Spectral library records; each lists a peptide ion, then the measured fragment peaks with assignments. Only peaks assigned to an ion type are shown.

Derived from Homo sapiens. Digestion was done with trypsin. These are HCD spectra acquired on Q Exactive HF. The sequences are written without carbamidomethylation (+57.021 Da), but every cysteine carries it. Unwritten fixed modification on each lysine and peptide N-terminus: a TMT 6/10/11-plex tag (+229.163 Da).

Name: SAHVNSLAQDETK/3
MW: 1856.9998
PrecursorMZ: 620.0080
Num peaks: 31
110.07 26 imm(H)
202.08 7 internal NS
230.17 28 tag ion
263.15 73 b3^2+
312.69 28 b4^2+
317.20 7 b1
360.24 8 a2
360.70 7 b5-H2O^2+
369.71 54 b5^2+
376.28 29 y1
388.24 42 b2
404.22 64 b6-H2O^2+
413.22 43 b6^2+
416.22 6 y5-H2O^2+
460.76 8 b7-H2O^2+
477.32 37 y2
497.30 23 a3
525.30 100 b3
588.36 12 y3-H2O
596.37 6 a4
606.37 30 y3
624.37 20 b4
721.39 34 y4
738.41 6 b5
807.43 7 b6-H2O
825.44 6 b6
831.44 7 y5-H2O
832.42 13 y5-NH3
849.45 15 y5
920.49 23 y6
1016.55 9 y7-NH3
Probability correct: 0.99

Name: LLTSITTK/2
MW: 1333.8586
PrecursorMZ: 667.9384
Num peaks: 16
230.17 100 tag ion
315.26 18 a1
343.25 31 b1
376.28 18 y1
428.34 4 a2
456.34 15 b2
477.32 8 y2
557.39 7 b3
578.37 13 y3
626.41 6 b4-H2O
644.42 14 b4
691.46 4 y4
757.50 4 b5
778.49 7 y5
879.54 8 y6
992.62 7 y7
Probability correct: 0.99

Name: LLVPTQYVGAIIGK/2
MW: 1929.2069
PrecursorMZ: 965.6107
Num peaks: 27
136.08 4 imm(Y)
171.11 3 internal IG
181.10 2 internal PT-H2O
199.11 3 internal PT
230.17 54 tag ion
309.16 9 internal PTQ-H2O
315.26 23 a1
327.17 11 internal PTQ
343.25 71 b1
376.28 10 y1
391.20 3 internal QYV
428.34 13 a2
433.30 25 y2
456.34 100 b2
490.23 7 internal PTQY
527.41 13 a3
546.38 18 y3
555.41 40 b3
589.30 4 internal PTQYV
659.47 8 y4
730.50 5 y5
787.52 17 y6
881.56 5 b6
886.59 8 y7
1044.63 3 b7
1049.66 4 y8
1375.82 8 y11
Probability correct: 0.99